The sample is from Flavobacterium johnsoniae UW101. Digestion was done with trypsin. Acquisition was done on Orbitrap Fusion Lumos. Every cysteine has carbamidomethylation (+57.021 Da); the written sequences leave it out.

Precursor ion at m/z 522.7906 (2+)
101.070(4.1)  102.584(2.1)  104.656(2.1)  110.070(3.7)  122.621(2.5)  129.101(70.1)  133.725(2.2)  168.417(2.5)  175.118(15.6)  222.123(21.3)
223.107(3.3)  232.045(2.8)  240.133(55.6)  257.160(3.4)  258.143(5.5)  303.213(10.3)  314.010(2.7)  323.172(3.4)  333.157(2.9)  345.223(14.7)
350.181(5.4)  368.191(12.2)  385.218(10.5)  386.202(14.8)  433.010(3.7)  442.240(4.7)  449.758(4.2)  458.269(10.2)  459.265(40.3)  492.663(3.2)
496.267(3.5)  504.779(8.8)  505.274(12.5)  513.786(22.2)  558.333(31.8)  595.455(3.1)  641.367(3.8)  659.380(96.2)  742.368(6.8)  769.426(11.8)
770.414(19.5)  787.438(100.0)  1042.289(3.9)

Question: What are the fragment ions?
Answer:
175.12 y1 +R
345.22 y3 +GL
459.27 y4 +N
558.33 y5 +V
659.38 y6 +T
787.44 y7 +Q
458.27 y8++ +K
258.14 b2 +EK
386.20 b3 +Q
442.24 y4-NH3
641.37 y6-H2O
769.43 y7-H2O
770.41 y7-NH3
385.22 y7-H2O++
449.76 y8-NH3++
240.13 b2-H2O
368.19 b3-H2O
513.79 prec-H2O++
257.16 int KQ
101.07 imm Q

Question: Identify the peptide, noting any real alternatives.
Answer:
1) EKQTVNGLR (confidence 99%)

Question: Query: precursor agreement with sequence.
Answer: m/z (calc) = 522.7935; error = -5.5 ppm.

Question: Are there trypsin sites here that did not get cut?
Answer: The chain stayed uncut after K2, which makes 1.

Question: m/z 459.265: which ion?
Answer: For m/z 459.265, the assignment is y4: the last 4 residues (NGLR), charge 1+.

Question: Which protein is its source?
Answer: Transcription-repair-coupling factor (mfd, A5FKM8), residues 1090 to 1098.